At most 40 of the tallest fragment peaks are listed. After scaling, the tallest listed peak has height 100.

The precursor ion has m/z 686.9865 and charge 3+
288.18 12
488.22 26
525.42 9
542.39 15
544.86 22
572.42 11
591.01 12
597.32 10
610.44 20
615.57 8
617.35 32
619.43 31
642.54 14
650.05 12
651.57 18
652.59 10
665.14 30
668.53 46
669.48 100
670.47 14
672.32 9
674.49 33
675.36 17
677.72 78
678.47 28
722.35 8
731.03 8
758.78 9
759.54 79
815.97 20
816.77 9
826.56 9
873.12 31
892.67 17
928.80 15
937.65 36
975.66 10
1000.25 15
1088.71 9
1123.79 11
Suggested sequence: ANENLGLNPSHEGETDPEK(+8.01) (99%)
Modifications: a heavy SILAC label on K19; Monoisotopic mass: 2057.9381 Da; Error: -0.2 ppm; Backbone bonds with an ion: 9 of 18; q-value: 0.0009; Organism: Staphylococcus aureus; Observed mass: 2057.938 Da; Residues the ladder does not order: A1-N2, P9-S10, H11-E14, T15-K19
Ion assignments:
288.18 12 ?
488.22 26 ?
525.42 9 y9^2+
542.39 15 b5
544.86 22 ?
572.42 11 ?
591.01 12 ?
597.32 10 y5
610.44 20 ?
615.57 8 ?
617.35 32 y11^2+
619.43 31 ?
642.54 14 ?
650.05 12 ?
651.57 18 ?
652.59 10 ?
665.14 30 ?
668.53 46 ?
669.48 100 ?
670.47 14 ?
672.32 9 ?
674.49 33 y12^2+
675.36 17 ?
677.72 78 ?
678.47 28 ?
722.35 8 ?
731.03 8 y13^2+
758.78 9 ?
759.54 79 y14^2+
815.97 20 y15^2+
816.77 9 ?
826.56 9 b8
873.12 31 y16^2+
892.67 17 ?
928.80 15 ?
937.65 36 y17^2+
975.66 10 ?
1000.25 15 ?
1088.71 9 ?
1123.79 11 ?

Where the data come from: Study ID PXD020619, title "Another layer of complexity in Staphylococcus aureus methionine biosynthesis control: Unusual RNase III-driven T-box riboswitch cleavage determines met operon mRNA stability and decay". In terms of species, the sample is from Staphylococcus aureus subsp. aureus str. Newman. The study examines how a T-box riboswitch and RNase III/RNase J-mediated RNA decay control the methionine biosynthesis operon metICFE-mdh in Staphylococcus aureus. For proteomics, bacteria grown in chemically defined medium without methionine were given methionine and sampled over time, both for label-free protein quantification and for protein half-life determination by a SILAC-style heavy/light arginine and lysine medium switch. Cleaved with trypsin. Fragmentation technique: CID. Fragment tolerance: 0.5 m/z.